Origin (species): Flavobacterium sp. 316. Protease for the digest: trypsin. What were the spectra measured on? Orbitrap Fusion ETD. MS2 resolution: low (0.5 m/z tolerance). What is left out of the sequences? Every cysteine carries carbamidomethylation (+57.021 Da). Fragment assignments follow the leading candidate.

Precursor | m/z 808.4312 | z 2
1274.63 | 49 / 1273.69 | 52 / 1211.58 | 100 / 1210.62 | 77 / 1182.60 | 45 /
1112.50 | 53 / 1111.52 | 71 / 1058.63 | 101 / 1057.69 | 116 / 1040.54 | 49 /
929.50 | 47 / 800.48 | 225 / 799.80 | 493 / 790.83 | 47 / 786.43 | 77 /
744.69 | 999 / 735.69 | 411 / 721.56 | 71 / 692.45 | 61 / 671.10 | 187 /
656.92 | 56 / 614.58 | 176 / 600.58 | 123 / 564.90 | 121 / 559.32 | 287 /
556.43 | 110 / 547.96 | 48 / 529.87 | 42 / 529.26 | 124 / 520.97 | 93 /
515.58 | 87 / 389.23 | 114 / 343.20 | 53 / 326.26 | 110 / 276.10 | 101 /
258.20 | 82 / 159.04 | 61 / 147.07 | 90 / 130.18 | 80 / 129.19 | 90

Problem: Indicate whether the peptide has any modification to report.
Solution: The answer is no.

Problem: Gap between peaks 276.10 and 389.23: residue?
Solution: Gap: 113.13 | Match: leucine or isoleucine (L/I) | Residue mass: 113.08

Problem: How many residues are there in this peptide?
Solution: 13 residues in total.

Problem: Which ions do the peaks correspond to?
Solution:
| m/z | ion |
|---|---|
| 147.07 | y1 +K |
| 276.10 | y2 +E |
| 389.23 | y3 +L |
| 1057.69 | y9 |
| 1273.69 | y11 +TD |
| 343.20 | b2 +WR |
| 564.90 | b9++ |
| 614.58 | b10++ +V |
| 671.10 | b11++ +L |
| 735.69 | b12++ +E |
| 129.19 | y1-H2O |
| 258.20 | y2-H2O |
| 326.26 | b2-NH3 |
| 1111.52 | b9-NH3 |
| 1210.62 | b10-NH3 |
| 786.43 | a6 |
| 529.26 | y9++ or b8++ |
| 559.32 | y5 or b4 |
| 799.80 | precursor-H2O++ |
| 1112.50 | b9-NH3 iso1 |
| 1274.63 | y11 iso1 |

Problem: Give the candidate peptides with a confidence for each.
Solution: WRTDRVNEAVLEK
Confidence in the match: high, 99%
Also possible: none in contention

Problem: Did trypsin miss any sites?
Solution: n = 2; after R2 and R5.

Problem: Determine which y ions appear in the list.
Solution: y1, y2, y3, y9 and y11.

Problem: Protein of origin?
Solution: Protein GldJ (NU08_1154, A0A444W400, Flavobacterium anhuiense), residues 178 to 190; it is shared, with other genes numbering 1.

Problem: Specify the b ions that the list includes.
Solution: b2, b9, b10, b11 and b12.